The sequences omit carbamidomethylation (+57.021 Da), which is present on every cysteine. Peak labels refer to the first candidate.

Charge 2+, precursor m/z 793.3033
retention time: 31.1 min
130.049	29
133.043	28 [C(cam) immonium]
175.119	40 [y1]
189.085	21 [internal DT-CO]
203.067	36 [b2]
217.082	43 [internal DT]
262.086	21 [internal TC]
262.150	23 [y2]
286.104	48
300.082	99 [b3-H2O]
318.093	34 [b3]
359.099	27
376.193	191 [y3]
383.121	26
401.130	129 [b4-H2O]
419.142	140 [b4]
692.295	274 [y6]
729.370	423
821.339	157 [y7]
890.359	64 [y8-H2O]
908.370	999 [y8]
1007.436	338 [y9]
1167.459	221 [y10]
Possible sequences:
1. DSDTCVSESNDNSR, probability 99%
Chemical formula: C57H92N20O31S
Error: -2.4 ppm
Share of listed intensity explained: 84%
Cleavages seen: 10 of 13
Neutral mass: 1584.592 Da
Order taken from the database: D1-S2, S9-D11

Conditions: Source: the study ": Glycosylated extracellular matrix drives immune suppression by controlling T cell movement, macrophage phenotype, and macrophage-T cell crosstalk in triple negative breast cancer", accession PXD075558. This one is from Homo sapiens. Proteolysis: trypsin. Analysis was carried out on Q Exactive.